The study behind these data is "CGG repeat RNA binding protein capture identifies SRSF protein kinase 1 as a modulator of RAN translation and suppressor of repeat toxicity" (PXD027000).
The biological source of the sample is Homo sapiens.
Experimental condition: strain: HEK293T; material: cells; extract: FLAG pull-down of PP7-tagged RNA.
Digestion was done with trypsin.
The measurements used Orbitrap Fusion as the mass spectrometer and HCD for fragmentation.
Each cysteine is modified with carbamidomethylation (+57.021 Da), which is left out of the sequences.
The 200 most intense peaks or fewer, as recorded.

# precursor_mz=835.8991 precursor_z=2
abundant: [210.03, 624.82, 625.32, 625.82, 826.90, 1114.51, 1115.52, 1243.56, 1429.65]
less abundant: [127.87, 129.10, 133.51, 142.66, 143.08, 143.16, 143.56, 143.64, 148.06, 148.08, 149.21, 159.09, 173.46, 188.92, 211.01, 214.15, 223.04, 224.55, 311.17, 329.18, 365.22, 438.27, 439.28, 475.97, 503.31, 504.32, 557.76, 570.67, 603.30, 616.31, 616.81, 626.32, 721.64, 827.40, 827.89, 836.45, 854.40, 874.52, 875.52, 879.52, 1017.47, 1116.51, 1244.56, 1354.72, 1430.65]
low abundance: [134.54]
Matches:
  QLSVEPYSQEEAER(+6.02) (confidence 80%)
Ion assignments:
mz,ion
854.40,y(7)
1017.47,y(8)
1114.51,y(9)
557.76,y(9)²⁺
1243.56,y(10)
1429.65,y(12)
329.18,b(3)
311.17,b(3)-H2O
214.15,a(2)
826.90,parent-H2O²⁺
827.40,parent-H2O²⁺ 13C
827.89,parent-H2O²⁺ 13C2
1115.52,y(9) 13C
1244.56,y(10) 13C
1430.65,y(12) 13C